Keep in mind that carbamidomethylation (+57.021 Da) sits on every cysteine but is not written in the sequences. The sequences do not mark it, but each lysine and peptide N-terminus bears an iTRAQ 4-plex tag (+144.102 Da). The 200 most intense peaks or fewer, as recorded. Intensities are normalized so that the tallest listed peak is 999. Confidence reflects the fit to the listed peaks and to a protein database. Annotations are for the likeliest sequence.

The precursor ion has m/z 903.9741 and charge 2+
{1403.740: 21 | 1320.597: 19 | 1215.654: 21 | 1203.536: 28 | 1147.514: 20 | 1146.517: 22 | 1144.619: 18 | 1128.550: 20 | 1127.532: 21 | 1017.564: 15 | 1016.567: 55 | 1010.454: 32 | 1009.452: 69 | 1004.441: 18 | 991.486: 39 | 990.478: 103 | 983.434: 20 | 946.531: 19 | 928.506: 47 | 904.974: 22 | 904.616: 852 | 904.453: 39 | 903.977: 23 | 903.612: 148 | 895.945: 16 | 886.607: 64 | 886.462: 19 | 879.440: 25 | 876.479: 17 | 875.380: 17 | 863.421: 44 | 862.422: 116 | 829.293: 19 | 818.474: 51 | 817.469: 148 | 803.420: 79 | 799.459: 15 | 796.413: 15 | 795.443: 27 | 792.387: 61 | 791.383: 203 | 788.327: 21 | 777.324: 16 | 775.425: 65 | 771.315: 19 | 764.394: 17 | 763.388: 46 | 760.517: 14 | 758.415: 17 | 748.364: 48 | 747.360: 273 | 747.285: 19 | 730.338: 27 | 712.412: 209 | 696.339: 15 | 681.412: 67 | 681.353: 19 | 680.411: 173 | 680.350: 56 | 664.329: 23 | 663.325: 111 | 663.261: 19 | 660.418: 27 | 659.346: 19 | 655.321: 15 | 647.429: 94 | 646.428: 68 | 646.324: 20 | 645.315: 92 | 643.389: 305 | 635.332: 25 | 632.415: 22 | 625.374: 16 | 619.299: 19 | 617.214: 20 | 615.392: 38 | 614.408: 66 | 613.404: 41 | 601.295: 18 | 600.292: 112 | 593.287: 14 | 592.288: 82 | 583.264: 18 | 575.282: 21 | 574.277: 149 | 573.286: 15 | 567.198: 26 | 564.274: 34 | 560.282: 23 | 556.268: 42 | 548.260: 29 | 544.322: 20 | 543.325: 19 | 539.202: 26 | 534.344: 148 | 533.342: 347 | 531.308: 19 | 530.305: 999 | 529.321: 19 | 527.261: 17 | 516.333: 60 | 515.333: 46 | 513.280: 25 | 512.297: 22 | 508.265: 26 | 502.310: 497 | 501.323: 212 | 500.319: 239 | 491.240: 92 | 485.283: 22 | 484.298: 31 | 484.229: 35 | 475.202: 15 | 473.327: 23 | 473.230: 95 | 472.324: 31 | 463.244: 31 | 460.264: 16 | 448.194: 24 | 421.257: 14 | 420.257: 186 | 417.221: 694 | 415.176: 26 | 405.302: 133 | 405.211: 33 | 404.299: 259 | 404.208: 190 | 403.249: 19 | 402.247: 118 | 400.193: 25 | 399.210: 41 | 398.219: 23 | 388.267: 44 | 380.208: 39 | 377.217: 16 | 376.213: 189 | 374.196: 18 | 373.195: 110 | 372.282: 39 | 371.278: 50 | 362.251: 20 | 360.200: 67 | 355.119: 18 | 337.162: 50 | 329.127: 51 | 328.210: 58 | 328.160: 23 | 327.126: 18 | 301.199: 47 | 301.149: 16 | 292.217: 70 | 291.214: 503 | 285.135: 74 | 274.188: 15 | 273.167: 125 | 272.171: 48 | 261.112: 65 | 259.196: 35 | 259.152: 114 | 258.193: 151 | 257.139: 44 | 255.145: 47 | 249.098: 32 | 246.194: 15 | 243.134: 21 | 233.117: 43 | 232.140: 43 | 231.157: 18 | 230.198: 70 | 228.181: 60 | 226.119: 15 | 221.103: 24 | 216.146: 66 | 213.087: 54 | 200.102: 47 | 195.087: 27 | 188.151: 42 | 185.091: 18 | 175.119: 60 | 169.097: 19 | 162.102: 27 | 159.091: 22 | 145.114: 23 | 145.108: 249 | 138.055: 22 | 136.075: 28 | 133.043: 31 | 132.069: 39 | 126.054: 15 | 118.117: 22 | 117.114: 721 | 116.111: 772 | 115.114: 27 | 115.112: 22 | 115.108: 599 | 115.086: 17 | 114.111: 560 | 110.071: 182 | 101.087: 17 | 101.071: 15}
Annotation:
101.07,imm. Q
110.07,imm. H
114.11,reporter
115.11,reporter
115.11,reporter
115.11,reporter
116.11,reporter
117.11,reporter
118.12,reporter 13C
145.11,whole tag
188.15,a1+
216.15,b1+
273.17,b2+
274.19,y1-NH3+
291.21,y1+
292.22,y1+ 13C
301.15,TAQ internal
328.16,QAQ internal
337.16,AQH internal
376.21,a3+
377.22,a3+ 13C
398.22,HFL internal
402.25,y2-H2O+
403.25,y2-H2O+ 13C
404.21,b3+
405.21,b3+ 13C
420.26,y2+
421.26,y2+ 13C
463.24,a4+
473.23,b4-H2O+
484.23,AQHF internal
491.24,b4+
515.33,y3-H2O+
527.26,HFLE internal
533.34,y3+
534.34,y3+ 13C
564.27,b10++
574.28,b5-H2O+
575.28,b5-H2O+ 13C
592.29,b5+
593.29,b5+ 13C
635.33,a6+
645.32,b6-H2O+
646.32,b6-H2O+ 13C
663.33,b6+
664.33,b6+ 13C
680.41,y4+
681.41,y4+ 13C
763.39,a7+
764.39,a7+ 13C
791.38,b7+
792.39,b7+ 13C
799.46,y5-H2O+
817.47,y5+
818.47,y5+ 13C
862.42,b8+
863.42,b8+ 13C
903.98,prec++
928.51,y6-NH3+
990.48,b9+
991.49,b9+ 13C
1016.57,y7+
1017.56,y7+ 13C
1127.53,b10+
1144.62,y8+
1215.65,y9+
1403.74,y11+
Likeliest peptide: AGMSTAQAQHFLEK
Estimated probability: 99%
Modified residues: only the fixed ones | Theoretical neutral mass: 1805.9338 Da | Precursor mass error: -0.1 ppm | Cleavages seen: 13 of 13 | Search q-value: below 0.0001 | From protein: Glutathione S-transferase kappa 1 (Gstk1, Q9DCM2) | Location: 145-158 | Organism: Mus musculus | Neutral mass: 1805.934 Da

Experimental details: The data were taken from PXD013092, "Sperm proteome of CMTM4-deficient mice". The sample derives from Mus musculus. The sample: material: sperm; itraq mix: Cmtm4 knockout and wild type. The proteins underwent trypsin digestion. Source instrument: Q Exactive.